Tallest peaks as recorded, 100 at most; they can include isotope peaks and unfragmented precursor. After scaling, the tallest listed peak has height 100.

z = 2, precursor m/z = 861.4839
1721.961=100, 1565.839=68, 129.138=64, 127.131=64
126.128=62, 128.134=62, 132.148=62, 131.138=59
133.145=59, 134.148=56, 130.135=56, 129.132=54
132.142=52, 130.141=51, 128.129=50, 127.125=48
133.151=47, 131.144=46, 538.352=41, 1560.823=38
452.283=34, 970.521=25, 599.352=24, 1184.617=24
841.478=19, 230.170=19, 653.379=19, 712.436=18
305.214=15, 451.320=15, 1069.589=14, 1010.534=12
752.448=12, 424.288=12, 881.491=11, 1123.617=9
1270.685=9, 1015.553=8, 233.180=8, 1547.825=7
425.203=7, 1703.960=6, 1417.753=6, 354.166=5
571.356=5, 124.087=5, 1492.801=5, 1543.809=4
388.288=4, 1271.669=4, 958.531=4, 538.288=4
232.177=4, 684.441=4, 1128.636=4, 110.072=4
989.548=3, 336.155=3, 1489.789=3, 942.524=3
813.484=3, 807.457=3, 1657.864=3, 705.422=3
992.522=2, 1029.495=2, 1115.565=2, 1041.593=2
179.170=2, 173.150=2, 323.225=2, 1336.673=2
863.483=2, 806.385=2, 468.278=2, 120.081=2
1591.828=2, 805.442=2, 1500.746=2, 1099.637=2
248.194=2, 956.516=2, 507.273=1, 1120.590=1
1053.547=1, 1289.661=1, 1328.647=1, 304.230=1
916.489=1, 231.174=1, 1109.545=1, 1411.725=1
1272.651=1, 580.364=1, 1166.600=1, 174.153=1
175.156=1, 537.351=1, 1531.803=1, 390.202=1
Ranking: {"[TMTpro]-FFLEEVDSK[TMTpro]": "high"}
Calculated mass: 1720.9533 Da
Share of listed intensity explained: 83%
Bond coverage: 8 of 8
Protein match: Complex I assembly factor ACAD9, mitochondrial (ACAD9, A0A9F2R193)
Position in protein: 69-77
Species: Python bivittatus
Precursor neutral mass: 1720.953 Da
Stretches of unproven order: none
What each peak is: [(1721.961, "p"), (129.138, "tag reporter"), (127.131, "tag reporter"), (126.128, "tag reporter"), (128.134, "tag reporter"), (132.148, "tag reporter"), (131.138, "tag reporter"), (133.145, "tag reporter"), (134.148, "tag reporter"), (130.135, "tag reporter"), (129.132, "tag reporter"), (132.142, "tag reporter"), (130.141, "tag reporter"), (128.129, "tag reporter"), (127.125, "tag reporter"), (133.151, "tag reporter"), (131.144, "tag reporter"), (538.352, "y2"), (452.283, "b1"), (970.521, "b5"), (599.352, "b2"), (1184.617, "b7"), (841.478, "b4"), (653.379, "y3"), (712.436, "b3"), (305.214, "whole tag"), (451.320, "y1"), (1069.589, "b6"), (1010.534, "y6"), (752.448, "y4"), (424.288, "a1"), (881.491, "y5"), (1123.617, "y7"), (1270.685, "y8"), (571.356, "a2"), (684.441, "a3"), (942.524, "a5"), (813.484, "a4"), (992.522, "y6-H2O"), (1041.593, "a6"), (863.483, "y5-H2O"), (120.081, "imm. F"), (1166.600, "b7-H2O"), (390.202, "internal FLE")]

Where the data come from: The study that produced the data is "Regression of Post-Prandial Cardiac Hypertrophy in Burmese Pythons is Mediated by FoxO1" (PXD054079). The sample was obtained from Python bivittatus. Sample conditions: material: heart ventricle tissue; mixed: pooled feeding timepoints (TMT multiplex). Digestion protease: trypsin. Instrument: Q Exactive HF-X. The peak lists were processed by MaxQuant, which moves fragments of known charge to their 1+ m/z.